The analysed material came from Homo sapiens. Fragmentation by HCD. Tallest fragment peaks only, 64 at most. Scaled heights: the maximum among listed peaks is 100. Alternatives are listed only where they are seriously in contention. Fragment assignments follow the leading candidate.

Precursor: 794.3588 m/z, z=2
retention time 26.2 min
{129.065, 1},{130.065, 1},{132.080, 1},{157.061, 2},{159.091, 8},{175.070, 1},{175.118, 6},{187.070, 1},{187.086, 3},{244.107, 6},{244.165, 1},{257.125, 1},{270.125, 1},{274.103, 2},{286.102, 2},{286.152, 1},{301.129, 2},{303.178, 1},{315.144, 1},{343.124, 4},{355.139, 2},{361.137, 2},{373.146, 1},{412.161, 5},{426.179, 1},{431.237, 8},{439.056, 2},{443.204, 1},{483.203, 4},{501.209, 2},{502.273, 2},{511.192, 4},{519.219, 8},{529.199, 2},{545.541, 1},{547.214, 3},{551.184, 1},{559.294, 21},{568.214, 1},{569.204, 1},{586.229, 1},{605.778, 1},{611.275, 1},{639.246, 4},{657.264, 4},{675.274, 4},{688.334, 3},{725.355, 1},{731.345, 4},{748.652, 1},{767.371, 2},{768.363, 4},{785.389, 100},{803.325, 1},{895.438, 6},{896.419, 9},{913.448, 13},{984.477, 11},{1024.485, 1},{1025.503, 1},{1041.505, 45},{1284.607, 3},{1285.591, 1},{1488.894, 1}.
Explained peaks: 175.118: y1; 303.178: y2; 431.237: y4; 502.273: y5; 559.294: y6; 688.334: y7; 785.389: y8; 913.448: y9; 984.477: y10; 1041.505: y11; 1284.607: y13; 175.070: b2; 361.137: b4; 547.214: b5; 675.274: b7; 803.325: b8; 286.152: y2-NH3; 767.371: y8-H2O; 768.363: y8-NH3; 895.438: y9-H2O; 896.419: y9-NH3; 1024.485: y11-NH3; 605.778: y12-NH3(2+); 157.061: b2-H2O; 286.102: b3-H2O; 343.124: b4-H2O; 529.199: b5-H2O; 586.229: b6-H2O; 657.264: b7-H2O; 519.219: a5; 129.065: int. GA; 187.070: int. EG; 244.107: int. GW; 257.125: int. GAQ; 274.103: int. SEG; 301.129: int. GWG; 315.144: int. WGA; 443.204: int. WGAQ; 159.091: imm(W)
Candidate peptides:
  SSEGWGAQPEGAGAQR (prob. 99%)
Chemical formula: C65H98N22O25
Calculated mass: 1586.7073 Da
Mass error: -2.7 ppm
Protein: Sorting nexin-9 (SNX9, Q9Y5X1)
Position in protein: 121-136
Organism: Homo sapiens
Measured neutral mass: 1586.703 Da